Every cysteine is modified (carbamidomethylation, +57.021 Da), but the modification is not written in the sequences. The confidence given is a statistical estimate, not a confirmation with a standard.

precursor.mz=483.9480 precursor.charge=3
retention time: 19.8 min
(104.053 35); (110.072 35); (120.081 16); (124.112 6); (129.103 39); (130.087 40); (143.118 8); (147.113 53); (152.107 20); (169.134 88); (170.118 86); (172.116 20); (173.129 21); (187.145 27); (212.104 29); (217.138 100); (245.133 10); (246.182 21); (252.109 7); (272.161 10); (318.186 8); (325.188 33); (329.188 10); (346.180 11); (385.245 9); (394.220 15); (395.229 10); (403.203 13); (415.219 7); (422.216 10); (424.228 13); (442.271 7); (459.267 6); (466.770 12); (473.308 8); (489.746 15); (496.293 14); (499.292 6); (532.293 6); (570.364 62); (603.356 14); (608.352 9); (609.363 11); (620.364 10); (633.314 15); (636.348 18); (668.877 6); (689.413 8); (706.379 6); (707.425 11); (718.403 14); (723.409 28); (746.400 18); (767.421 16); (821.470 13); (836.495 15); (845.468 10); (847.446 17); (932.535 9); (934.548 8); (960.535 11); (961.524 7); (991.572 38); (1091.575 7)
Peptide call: IMK(hib)GLNHPNIVK (90%)
Modifications: hydroxyisobutyrylation on K3; Intensity explained: 47%; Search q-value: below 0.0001; Neutral mass: 1448.822 Da; Stretches of unproven order: none
Assignments:
(104.053 35) imm(M); (110.072 35) imm(H); (120.081 16) ?; (124.112 6) ?; (129.103 39) y1-H2O; (130.087 40) y1-NH3; (143.118 8) ?; (147.113 53) y1; (152.107 20) ?; (169.134 88) ?; (170.118 86) ?; (172.116 20) ?; (173.129 21) ?; (187.145 27) ?; (212.104 29) ?; (217.138 100) a2; (245.133 10) b2; (246.182 21) y2; (252.109 7) ?; (272.161 10) ?; (318.186 8) ?; (325.188 33) internal-PNI; (329.188 10) ?; (346.180 11) ?; (385.245 9) internal-K(hib)GL; (394.220 15) ?; (395.229 10) ?; (403.203 13) internal-MK(hib)G; (415.219 7) ?; (422.216 10) internal-GLNH; (424.228 13) ?; (442.271 7) ?; (459.267 6) b3; (466.770 12) ?; (473.308 8) y4; (489.746 15) ?; (496.293 14) y9^2+; (499.292 6) internal-K(hib)GLN; (532.293 6) ?; (570.364 62) y5; (603.356 14) y10^2+; (608.352 9) ?; (609.363 11) ?; (620.364 10) ?; (633.314 15) ?; (636.348 18) ?; (668.877 6) y11^2+; (689.413 8) ?; (706.379 6) ?; (707.425 11) y6; (718.403 14) ?; (723.409 28) ?; (746.400 18) ?; (767.421 16) ?; (821.470 13) y7; (836.495 15) ?; (845.468 10) ?; (847.446 17) ?; (932.535 9) ?; (934.548 8) y8; (960.535 11) ?; (961.524 7) ?; (991.572 38) y9; (1091.575 7) b9

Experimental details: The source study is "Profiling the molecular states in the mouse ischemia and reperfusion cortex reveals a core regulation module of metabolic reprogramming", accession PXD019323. Sample from Mus musculus. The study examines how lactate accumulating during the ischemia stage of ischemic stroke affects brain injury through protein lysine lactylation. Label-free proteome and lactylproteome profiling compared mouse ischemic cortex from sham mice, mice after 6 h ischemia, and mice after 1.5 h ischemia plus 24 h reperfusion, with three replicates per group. The protease here was trypsin. Note that the data were acquired on Q Exactive Plus with HCD fragmentation.